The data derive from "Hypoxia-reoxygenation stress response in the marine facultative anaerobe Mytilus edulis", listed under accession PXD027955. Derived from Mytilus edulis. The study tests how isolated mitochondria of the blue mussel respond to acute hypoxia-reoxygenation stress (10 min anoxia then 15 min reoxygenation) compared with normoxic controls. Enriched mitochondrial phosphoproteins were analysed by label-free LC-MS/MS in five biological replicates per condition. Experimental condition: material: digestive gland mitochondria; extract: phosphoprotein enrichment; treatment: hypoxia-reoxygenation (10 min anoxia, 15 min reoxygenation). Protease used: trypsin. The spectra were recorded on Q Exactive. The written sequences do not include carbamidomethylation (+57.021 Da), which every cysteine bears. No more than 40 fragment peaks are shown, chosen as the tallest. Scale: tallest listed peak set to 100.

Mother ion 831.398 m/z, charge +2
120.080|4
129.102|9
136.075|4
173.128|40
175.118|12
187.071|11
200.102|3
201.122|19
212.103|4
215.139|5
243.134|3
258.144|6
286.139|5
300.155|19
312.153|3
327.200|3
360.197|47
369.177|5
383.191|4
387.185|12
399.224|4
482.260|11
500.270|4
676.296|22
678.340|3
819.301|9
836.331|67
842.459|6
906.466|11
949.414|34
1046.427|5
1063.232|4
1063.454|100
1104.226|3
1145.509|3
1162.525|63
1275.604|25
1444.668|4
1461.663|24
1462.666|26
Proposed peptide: TVGELVNICSNDGQR - 99%
PTMs: only the fixed ones
Molecular formula: C66H112N22O26S
Theoretical neutral mass: 1660.7839 Da
Explained intensity: 90%
Cleavages seen: 10 of 14
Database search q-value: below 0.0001
From protein: ATP-binding cassette sub-family C member 5 (MEDL_24321, A0A8S3RPR9)
Protein's organism: Mytilus edulis
Stretches of unproven order: T1-V2, S10-D12, G13-Q14
Fragment assignments:
175.118,y1
360.197,y3
676.296,y6
836.331,y7
949.414,y8
1063.454,y9
1162.525,y10
1275.604,y11
1461.663,y13
201.122,b2
258.144,b3
387.185,b4
500.270,b5
819.301,y7-NH3
1046.427,y9-NH3
369.177,b4-H2O
482.260,b5-H2O
173.128,a2
187.071,internal GE
215.139,internal EL-CO
243.134,internal EL
286.139,internal VGE
300.155,internal GEL
327.200,internal LVN
399.224,internal VGEL
1462.666,y13 isotope